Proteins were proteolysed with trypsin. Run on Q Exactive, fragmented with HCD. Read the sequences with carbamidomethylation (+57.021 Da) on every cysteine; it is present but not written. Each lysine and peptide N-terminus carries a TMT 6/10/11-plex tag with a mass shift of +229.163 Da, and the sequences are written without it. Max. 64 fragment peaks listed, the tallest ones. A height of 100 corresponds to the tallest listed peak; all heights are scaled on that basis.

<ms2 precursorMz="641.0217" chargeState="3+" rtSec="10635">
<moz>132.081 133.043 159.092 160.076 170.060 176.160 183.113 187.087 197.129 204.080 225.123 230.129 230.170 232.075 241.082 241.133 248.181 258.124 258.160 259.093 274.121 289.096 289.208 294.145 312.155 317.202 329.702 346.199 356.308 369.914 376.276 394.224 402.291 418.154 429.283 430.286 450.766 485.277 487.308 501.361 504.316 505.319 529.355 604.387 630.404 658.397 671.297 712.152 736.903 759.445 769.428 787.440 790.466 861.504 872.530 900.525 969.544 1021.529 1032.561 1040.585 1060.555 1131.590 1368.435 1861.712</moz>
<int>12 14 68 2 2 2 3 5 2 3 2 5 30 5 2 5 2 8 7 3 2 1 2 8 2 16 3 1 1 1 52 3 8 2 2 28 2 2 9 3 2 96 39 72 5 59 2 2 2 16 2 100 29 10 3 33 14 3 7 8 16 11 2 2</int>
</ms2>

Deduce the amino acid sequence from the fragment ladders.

The 3+ precursor at m/z 641.0217 corresponds to a neutral mass of 1920.043 Da.

Starting from water plus a proton (19.018), the y series reads from the C-terminus:
y1 376.276: +357.258 = K(+229.16)
y2 505.319: +129.043 = E
y3 604.387: +99.068 = V
y4 790.466: +186.079 = W
y5 861.504: +71.038 = A
y6 1021.529: +160.025 = C(+57.02)
Taking the last y ion from MH+ leaves 899.52 = a stretch that the mass alone does not identify

b fragments, read from the N-terminus, starting with one proton (1.007):
b1 317.202: +316.195 = S with the terminal +229.16
b2 430.286: +113.084 = L/I
b3 529.355: +99.069 = V
b4 658.397: +129.042 = E
b5 787.440: +129.043 = E
b6 900.525: +113.085 = L/I
b7 1060.555: +160.030 = C(+57.02)
b8 1131.590: +71.035 = A

Match: SIVEELCAWVEK, calculated mass 1920.043 Da. The mass differences alone cannot distinguish L from I.

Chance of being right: 0.99
Peak identities: C(cam) immonium 133.04; W immonium 159.09; int. CA-28 204.08; int. AW-28 230.13; intact tag 230.17; int. CA 232.08; int. EE-18 241.08; int. AW 258.12; int. EE 259.09; int. LC 274.12; a_1 289.21; b_1 317.20; y_1 376.28; a_2 402.29; int. CAW 418.15; b_2 430.29; y_2-18 487.31; a_3 501.36; y_2 505.32; b_3 529.36; y_3 604.39; a_4 630.40; b_4 658.40; a_5 759.45; b_5-18 769.43; b_5 787.44; y_4 790.47; y_5 861.50; a_6 872.53; b_6 900.53; y_6 1021.53; a_7 1032.56; b_7 1060.56; b_8 1131.59